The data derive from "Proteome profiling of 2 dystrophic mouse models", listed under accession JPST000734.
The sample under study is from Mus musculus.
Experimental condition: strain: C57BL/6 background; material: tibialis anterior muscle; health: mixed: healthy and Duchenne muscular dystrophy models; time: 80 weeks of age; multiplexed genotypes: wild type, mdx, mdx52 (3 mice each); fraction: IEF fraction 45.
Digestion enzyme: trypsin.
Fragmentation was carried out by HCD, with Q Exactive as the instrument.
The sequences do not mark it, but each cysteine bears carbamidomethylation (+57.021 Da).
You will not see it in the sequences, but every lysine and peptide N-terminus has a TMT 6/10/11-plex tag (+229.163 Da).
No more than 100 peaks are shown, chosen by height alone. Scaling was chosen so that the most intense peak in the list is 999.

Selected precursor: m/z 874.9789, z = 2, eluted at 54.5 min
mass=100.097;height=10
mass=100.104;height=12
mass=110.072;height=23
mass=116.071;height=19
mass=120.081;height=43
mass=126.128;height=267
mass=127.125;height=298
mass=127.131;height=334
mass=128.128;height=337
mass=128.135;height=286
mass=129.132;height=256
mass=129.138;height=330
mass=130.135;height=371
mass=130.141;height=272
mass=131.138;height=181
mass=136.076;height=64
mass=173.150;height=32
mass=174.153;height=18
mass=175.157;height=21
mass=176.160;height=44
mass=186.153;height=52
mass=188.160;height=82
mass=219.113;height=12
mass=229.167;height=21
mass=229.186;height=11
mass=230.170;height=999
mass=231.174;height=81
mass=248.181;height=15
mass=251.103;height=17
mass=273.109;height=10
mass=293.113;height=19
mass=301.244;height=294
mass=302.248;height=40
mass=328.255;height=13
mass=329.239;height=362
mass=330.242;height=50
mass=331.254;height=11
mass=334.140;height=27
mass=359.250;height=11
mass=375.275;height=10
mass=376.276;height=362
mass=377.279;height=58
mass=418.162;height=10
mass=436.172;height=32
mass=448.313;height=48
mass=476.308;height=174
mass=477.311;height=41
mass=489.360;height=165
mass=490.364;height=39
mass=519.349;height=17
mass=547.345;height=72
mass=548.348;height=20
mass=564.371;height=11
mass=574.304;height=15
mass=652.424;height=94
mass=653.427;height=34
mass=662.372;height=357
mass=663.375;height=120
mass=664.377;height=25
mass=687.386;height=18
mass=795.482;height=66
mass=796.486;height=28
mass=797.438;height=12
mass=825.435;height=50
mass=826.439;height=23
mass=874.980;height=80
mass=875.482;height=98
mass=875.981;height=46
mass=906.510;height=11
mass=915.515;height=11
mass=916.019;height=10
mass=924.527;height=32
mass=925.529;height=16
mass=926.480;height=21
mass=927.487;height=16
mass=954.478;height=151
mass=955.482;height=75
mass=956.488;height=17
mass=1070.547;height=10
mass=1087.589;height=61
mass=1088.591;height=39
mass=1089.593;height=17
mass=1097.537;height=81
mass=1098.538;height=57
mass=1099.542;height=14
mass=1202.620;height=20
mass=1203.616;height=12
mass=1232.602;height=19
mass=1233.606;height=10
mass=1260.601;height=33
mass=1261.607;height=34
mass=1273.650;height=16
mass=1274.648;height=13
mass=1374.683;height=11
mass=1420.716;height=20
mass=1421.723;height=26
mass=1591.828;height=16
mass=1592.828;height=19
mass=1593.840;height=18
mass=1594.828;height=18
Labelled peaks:
y1 +K 376.276
y2 +I 489.360
y3 +Y 652.424
y4 +E(me) 795.482
y5 +E 924.527
y6 +Y 1087.589
y7 +D 1202.620
y8 +A 1273.650
y9 +F 1420.716
b1 +V 329.239
b2 +F 476.308
b3 +A 547.345
b4 +D 662.372
b5 +Y 825.435
b6 +E 954.478
b7 +E(me) 1097.537
b8 +Y 1260.601
y1-NH3 359.250
y5-H2O 906.510
a1 301.244
a2 448.313
a3 519.349
a5 797.438
a6 926.480
a8 1232.602
precursor 2+ 874.980
internal FA 219.113
internal EE(me) 273.109
internal YE 293.113
internal FAD 334.140
internal YEE(me)-H2O 418.162
internal YEE(me) 436.172
immonium F 120.081
immonium Y 136.076
cleaved tag 230.170
reporter ion 126.128
reporter ion 127.125
reporter ion 127.131
reporter ion 128.128
reporter ion 128.135
reporter ion 129.132
reporter ion 129.138
reporter ion 130.135
reporter ion 130.141
reporter ion 131.138
cleaved tag isotope 231.174
a1 isotope 302.248
b1 isotope 330.242
y1 isotope 377.279
b2 isotope 477.311
y2 isotope 490.364
b3 isotope 548.348
y3 isotope 653.427
b4 isotope 663.375
b4 2nd isotope 664.377
y4 isotope 796.486
b5 isotope 826.439
precursor 2+ isotope 875.482
precursor 2+ 2nd isotope 875.981
y5 isotope 925.529
a6 isotope 927.487
b6 isotope 955.482
b6 2nd isotope 956.488
y6 isotope 1088.591
y6 2nd isotope 1089.593
b7 isotope 1098.538
b7 2nd isotope 1099.542
y7 isotope 1203.616
a8 isotope 1233.606
b8 isotope 1261.607
y8 isotope 1274.648
y9 isotope 1421.723
Candidate: VFADYEE(me)YIK
Chance of being right: 0.90
Next best: none
Mods: methylation on E7
Calculated mass: 1747.9438 Da
Precursor error: -0.3 ppm
Intensity explained: 93%
Cleavages seen: 9 of 9
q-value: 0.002
From protein: Glycogen phosphorylase, muscle form (Pygm, Q9WUB3)
Location: 774-783
Neutral mass: 1747.943 Da
Residues whose order the peaks leave open: none